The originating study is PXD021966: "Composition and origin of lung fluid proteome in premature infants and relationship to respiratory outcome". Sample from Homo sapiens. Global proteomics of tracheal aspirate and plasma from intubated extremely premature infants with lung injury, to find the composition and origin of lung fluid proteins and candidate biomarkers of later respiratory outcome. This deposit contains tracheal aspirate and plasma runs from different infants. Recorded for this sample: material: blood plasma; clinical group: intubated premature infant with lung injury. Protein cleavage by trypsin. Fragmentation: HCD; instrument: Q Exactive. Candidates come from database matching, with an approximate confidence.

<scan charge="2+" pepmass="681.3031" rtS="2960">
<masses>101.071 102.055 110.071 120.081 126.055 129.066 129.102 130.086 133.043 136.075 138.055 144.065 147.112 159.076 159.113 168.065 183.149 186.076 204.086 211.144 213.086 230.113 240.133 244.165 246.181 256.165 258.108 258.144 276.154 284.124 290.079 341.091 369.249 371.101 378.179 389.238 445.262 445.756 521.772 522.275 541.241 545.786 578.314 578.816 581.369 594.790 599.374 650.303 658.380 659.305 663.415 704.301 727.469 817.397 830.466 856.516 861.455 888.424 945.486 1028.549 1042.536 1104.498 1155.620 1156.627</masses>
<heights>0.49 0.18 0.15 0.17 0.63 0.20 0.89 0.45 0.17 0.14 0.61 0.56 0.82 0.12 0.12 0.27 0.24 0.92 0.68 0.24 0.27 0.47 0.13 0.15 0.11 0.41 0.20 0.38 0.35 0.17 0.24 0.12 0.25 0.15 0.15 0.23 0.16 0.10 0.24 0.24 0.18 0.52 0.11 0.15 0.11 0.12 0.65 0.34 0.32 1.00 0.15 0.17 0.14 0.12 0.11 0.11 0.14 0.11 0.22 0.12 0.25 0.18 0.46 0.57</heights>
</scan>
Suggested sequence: [+57.0215]-AEDTALYYC[+57.0215]AK (confidence 0.65); AE[+57.0215]DTALYYC[+57.0215]AK (confidence 0.20)
Assigned peaks, taking the likeliest candidate:
101.071: a1
102.055: Imm-E
129.066: b1
129.102: y1-H2O
130.086: y1-NH3
133.043: Imm-C(cam)
136.075: Imm-Y
147.112: y1
230.113: a2
258.108: b2
378.179: y3
541.241: y4
704.301: y5
817.397: y6
888.424: y7
1104.498: y9